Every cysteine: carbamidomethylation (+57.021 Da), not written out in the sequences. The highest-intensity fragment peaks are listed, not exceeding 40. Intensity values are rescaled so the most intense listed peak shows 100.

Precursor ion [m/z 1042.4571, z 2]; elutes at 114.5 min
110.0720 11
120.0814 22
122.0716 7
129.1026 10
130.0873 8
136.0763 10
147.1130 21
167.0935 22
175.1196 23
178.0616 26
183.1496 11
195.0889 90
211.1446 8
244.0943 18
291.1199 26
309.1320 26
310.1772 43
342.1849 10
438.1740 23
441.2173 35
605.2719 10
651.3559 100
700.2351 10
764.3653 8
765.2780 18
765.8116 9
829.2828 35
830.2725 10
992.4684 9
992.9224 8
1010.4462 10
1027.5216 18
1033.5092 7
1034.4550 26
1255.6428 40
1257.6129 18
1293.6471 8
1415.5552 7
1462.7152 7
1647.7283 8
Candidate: GHNEM(ox)DEPMFTQPLMYK (0.99)
Modifications: oxidation on M5
Calculated monoisotopic mass: 2082.8849 Da
Intensity explained: 77%
Bonds covered: 11 of 16
Order not shown by the fragments: G1-H2, M5-D6, P8-M9, F10-Q12
Peak labels:
651.3559: y5
195.0889: b2
310.1772: y2
1255.6428: y10
829.2828: b7
441.2173: y3
291.1199: b3-H2O
309.1320: b3
438.1740: b4
120.0814: immonium F
167.0935: a2
147.1130: y1
765.2780: b7-CH4SO
1027.5216: y8
244.0943: int NE
110.0720: immonium H
183.1496: int PL-CO
129.1026: y1-H2O
342.1849: int PLM
700.2351: b6
136.0763: immonium Y
765.8116: b13++
211.1446: int PL
130.0873: y1-NH3
1415.5552: b12-H2O

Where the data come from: The sample comes from Homo sapiens. Conditions of this sample: method: Q Exactive, LC-MS/MS. The digest was prepared with trypsin. The data were collected using HCD fragmentation.